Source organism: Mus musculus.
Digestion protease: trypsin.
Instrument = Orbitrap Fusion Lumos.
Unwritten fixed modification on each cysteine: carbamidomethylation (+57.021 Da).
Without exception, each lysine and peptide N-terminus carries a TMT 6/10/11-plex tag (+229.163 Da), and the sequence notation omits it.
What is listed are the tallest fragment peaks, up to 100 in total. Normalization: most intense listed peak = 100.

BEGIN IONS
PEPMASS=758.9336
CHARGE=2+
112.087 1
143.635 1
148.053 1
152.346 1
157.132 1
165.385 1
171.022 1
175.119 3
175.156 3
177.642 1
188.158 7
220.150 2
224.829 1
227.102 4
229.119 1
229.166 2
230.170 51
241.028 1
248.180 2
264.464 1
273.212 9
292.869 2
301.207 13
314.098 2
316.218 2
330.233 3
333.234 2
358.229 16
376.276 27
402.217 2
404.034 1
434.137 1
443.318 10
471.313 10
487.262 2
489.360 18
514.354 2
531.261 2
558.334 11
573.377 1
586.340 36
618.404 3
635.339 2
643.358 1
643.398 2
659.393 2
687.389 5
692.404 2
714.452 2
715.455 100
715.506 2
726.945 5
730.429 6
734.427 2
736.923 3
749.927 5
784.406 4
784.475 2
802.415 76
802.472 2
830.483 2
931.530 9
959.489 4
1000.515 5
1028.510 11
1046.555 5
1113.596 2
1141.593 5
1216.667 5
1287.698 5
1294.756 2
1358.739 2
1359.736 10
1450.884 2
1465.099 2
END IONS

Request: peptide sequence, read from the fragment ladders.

The precursor, m/z 758.9336 with charge state 2+, has neutral mass 1515.853 Da.

y-ion series, C-terminus onward, starting at 19.018 (water plus a proton):
y1 376.276: +357.258 = K(+229.16)
y2 489.360: +113.084 = L/I
y3 618.404: +129.044 = E
y4 715.455: +97.051 = P
y5 830.483: +115.028 = D
y6 931.530: +101.047 = T
y7 1046.555: +115.025 = D
y9 1216.667: +170.112 = tentatively A + V, or G + L/I, order unknown
Delta mass, final y ion to intact peptide (MH+): 300.19 = A with the terminal +229.16

b ladder (N-terminus first), start = proton (1.007):
b1 301.207: +300.200 = A with the terminal +229.16
b2 358.229: +57.022 = G
b3 471.313: +113.084 = L/I
b4 586.340: +115.027 = D
b5 687.389: +101.049 = T
b6 802.415: +115.026 = D
b8 1028.510: +226.095 = tentatively E + P, order unknown
b9 1141.593: +113.083 = L/I
From the last b ion to the whole peptide (MH+ - H2O): 357.26 = K(+229.16)

The peptide assignment is AGIDTDPELK, for which the calculated mass is 1515.855 Da. The ladders do not distinguish L from I.

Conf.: almost certain
Assigned peaks:
mz,ion
715.455,y4
802.415,b6
230.170,intact tag
586.340,b4
376.276,y1
489.360,y2
358.229,b2
301.207,b1
1028.510,b8
471.313,b3
443.318,a3
931.530,y6
273.212,a1
1046.555,y7
749.927,precursor-H2O++
1000.515,a8
687.389,b5
1216.667,y9
1141.593,b9
227.102,internal PE
784.406,b6-H2O
330.233,a2
618.404,y3
659.393,a5
1113.596,a9
830.483,y5
229.119,internal ID